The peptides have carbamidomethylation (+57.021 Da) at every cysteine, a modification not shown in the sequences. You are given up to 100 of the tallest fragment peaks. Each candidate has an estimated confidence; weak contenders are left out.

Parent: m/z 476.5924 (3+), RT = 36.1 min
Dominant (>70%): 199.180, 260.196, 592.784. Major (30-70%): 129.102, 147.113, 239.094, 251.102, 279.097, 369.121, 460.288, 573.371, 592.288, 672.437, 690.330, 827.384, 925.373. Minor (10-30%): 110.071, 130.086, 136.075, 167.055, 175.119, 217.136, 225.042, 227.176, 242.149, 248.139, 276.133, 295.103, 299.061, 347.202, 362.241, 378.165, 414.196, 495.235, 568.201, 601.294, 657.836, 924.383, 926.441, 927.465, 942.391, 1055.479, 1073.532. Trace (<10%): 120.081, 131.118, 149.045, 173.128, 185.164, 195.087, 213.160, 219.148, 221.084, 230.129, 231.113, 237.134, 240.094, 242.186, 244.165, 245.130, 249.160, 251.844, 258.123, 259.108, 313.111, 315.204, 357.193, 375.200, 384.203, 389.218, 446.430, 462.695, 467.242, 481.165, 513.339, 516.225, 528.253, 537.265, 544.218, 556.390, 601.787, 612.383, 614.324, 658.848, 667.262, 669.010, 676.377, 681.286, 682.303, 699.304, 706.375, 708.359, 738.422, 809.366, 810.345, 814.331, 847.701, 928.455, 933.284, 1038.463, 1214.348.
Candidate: IIQFVHGEEDLK 0.90
Molecular formula: C65H102N16O20 | Theoretical neutral mass: 1426.7456 Da | Precursor error: +6.8 ppm | Explained intensity: 47% | Bonds covered: 8 of 11 | Measured neutral mass: 1426.755 Da | Order not shown by the fragments: G7-D10
Fragment ions:
m/z 110.071: imm H
m/z 120.081: imm F
m/z 129.102: y1-H2O
m/z 130.086: y1-NH3
m/z 147.113: y1
m/z 195.087: internal HG
m/z 199.180: a2
m/z 227.176: b2
m/z 237.134: internal VH
m/z 242.149: internal IQ
m/z 242.186: y2-H2O
m/z 248.139: internal QF-CO
m/z 260.196: y2
m/z 276.133: internal QF
m/z 375.200: internal QFV
m/z 384.203: internal FVH
m/z 389.218: b7-H2O(2+)
m/z 414.196: y7(2+)
m/z 528.253: y9-H2O(2+)
m/z 537.265: y9(2+)
m/z 592.288: y10-H2O(2+)
m/z 592.784: y10-NH3(2+)
m/z 601.294: y10(2+)
m/z 657.836: y11(2+)
m/z 690.330: y6
m/z 738.422: b6
m/z 809.366: y7-H2O
m/z 827.384: y7
m/z 926.441: y8
m/z 1073.532: y9

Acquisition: Species: Homo sapiens. Fragmentation method: HCD.